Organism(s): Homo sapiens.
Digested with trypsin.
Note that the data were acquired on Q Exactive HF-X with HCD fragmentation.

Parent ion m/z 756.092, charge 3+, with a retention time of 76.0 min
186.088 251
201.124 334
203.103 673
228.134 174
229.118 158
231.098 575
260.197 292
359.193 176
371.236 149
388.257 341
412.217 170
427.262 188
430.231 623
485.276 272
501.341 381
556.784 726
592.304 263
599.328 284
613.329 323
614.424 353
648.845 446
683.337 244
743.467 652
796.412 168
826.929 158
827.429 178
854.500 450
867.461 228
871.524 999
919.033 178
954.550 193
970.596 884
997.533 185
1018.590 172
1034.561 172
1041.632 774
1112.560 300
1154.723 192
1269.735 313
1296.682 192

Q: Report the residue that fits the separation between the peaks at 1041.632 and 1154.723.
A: Peak-to-peak difference 113.091; matches leucine or isoleucine (L/I), residue mass 113.084.

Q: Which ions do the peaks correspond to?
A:
260.197 y2+ +LK
388.257 y3+ +Q
501.341 y4+ +L
614.424 y5+ +L
743.467 y6+ +E
871.524 y7+ +Q
970.596 y8+ +V
1041.632 y9+ +A
1154.723 y10+ +I
1269.735 y11+ +D
919.033 y16++
954.550 y17++ +A
1018.590 y18++ +K
231.098 b2+ +TE
359.193 b3+ +K
430.231 b4+ +A
997.533 b9+
1112.560 b10+ +D
556.784 b10++
613.329 b11++ +I
1296.682 b12+ +A
648.845 b12++
826.929 b15++ +VQE
854.500 y7-NH3+
427.262 y7-H2O++
412.217 b4-H2O+
203.103 a2+
201.124 DI-CO internal
228.134 QV internal
229.118 DI internal
683.337 PKDQVD internal
827.429 b15++ isotope

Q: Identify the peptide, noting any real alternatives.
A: TEKAPKDQVDIAVQELLQLK
Est. probability: 99%
Competing matches: none

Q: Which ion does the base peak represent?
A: The peak at m/z 871.524 is assigned to y7+, which represents the last 7 residues (QELLQLK), charge 1+.

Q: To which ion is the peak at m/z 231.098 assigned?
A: mz=231.098; ion=b2+; description=the first 2 residues (TE), charge 1+

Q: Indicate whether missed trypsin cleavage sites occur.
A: Missed sites: 2, after K3 and K6.